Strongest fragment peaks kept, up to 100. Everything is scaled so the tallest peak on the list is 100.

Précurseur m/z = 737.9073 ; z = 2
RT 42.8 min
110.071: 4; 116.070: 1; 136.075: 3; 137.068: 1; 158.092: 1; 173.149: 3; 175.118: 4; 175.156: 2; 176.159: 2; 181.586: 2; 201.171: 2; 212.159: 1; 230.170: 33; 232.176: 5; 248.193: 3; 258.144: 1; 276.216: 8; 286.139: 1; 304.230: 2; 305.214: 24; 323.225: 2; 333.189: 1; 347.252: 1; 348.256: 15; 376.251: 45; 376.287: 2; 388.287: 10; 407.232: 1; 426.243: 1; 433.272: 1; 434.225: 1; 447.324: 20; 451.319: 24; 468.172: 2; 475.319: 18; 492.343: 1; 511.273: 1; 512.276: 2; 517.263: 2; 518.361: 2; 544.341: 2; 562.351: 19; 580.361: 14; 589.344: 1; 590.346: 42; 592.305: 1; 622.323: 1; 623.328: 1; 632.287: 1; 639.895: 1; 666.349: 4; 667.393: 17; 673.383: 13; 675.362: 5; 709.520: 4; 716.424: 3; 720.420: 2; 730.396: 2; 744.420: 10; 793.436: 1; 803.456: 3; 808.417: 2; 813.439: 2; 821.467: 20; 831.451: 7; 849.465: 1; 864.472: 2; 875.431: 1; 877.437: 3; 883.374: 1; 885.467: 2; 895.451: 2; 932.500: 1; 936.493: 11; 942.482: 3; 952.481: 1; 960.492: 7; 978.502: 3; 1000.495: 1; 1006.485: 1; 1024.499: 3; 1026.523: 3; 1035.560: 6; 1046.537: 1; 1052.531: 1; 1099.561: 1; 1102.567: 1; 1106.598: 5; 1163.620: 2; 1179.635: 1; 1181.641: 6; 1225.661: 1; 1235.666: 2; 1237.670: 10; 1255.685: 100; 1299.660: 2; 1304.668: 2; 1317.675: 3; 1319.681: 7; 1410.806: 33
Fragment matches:
451.319 y1+
580.361 y2+
667.393 y3+
885.467 y5+
1000.495 y6+
1099.561 y7+
376.251 b1+
475.319 b2+
590.346 b3+
808.417 b5+
895.451 b6+
1024.499 b7+
720.420 y4-H2O+
821.467 y5-CH4SO+
936.493 y6-CH4SO+
1035.560 y7-CH4SO+
673.383 b4-CH4SO+
744.420 b5-CH4SO+
831.451 b6-CH4SO+
877.437 b6-H2O+
960.492 b7-CH4SO+
1006.485 b7-H2O+
348.256 a1+
447.324 a2+
562.351 a3+
305.214 cleaved tag
Best match: (+304.21)-AVDM(+15.99)ASEK(+304.21) (confidence 99%)
Chemical formula: C50[13C]14H109N11[15N]4O21S | Monoisotopic mass: 1473.7994 Da | Error: +0.4 ppm | Backbone bonds with an ion: 6 of 7 | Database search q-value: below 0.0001 | Source protein: SAP domain-containing ribonucleoprotein (Sarnp, Q9D1J3) | Protein's organism: Mus musculus | Measured neutral mass: 1473.800 Da | Order not fixed by the main ion series: M4-A5

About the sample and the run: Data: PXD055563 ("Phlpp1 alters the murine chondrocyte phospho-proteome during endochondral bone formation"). This sample is of Mus musculus origin. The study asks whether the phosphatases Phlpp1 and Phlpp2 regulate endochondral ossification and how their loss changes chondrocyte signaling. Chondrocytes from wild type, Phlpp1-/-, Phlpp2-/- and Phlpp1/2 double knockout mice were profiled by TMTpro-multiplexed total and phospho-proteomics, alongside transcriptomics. Recorded for this sample: material: chondrocytes; extract: total protein (unenriched); fraction: 09. The peptides come from proteins digested with trypsin. The data come from Orbitrap Fusion Lumos.